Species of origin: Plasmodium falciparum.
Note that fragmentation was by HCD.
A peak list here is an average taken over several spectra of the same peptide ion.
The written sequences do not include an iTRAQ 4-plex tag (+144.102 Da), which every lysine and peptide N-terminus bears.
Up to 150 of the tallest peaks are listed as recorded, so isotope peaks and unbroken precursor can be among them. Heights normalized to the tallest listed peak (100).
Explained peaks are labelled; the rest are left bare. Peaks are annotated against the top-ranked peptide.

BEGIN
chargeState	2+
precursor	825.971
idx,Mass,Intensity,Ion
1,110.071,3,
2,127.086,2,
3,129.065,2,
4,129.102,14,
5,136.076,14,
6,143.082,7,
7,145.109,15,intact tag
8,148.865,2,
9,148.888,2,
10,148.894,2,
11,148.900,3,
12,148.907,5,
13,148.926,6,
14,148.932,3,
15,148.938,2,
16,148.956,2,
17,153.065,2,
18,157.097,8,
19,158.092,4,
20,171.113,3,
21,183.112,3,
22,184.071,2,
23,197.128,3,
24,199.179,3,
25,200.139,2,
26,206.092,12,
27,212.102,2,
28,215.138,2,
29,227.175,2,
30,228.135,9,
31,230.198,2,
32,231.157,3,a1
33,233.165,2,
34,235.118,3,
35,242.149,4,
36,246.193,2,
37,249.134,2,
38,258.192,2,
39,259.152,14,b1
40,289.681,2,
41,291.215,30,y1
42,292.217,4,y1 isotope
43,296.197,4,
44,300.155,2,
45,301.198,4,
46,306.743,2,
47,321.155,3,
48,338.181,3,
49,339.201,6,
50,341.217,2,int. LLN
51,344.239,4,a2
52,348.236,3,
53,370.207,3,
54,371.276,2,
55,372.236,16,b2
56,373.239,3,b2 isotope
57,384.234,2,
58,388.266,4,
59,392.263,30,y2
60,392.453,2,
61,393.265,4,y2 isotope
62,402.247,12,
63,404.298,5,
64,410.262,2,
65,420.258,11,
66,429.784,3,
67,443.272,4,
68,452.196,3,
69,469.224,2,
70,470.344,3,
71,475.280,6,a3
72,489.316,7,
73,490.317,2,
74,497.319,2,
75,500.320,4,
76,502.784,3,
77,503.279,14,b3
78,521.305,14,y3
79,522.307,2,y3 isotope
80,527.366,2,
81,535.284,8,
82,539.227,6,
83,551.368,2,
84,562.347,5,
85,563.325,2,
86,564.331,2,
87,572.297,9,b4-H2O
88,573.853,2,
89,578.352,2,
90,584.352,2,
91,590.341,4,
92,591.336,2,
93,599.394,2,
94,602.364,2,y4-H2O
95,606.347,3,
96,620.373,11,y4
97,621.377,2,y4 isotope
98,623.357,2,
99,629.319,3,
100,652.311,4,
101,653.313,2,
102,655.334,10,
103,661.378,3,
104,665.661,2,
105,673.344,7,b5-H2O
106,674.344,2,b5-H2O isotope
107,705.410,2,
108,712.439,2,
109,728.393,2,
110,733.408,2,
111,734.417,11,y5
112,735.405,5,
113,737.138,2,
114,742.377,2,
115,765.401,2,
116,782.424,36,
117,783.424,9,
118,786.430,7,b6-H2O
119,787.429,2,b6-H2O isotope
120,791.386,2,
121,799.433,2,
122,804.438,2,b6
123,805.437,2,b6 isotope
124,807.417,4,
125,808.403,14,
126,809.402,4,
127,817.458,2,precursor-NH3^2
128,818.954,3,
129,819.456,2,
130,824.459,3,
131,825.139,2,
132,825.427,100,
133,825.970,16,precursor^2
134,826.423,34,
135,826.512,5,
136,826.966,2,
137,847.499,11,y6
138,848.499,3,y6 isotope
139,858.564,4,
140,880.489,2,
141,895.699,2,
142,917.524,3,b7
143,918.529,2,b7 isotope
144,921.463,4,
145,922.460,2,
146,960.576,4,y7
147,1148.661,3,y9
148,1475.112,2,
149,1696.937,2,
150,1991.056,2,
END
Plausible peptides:
* NIMSTLLNVETK: 0.99
Modified residues: only the fixed ones; Formula: C66[13C]6H127N17[15N]2O22S; Theoretical neutral mass: 1649.9266 Da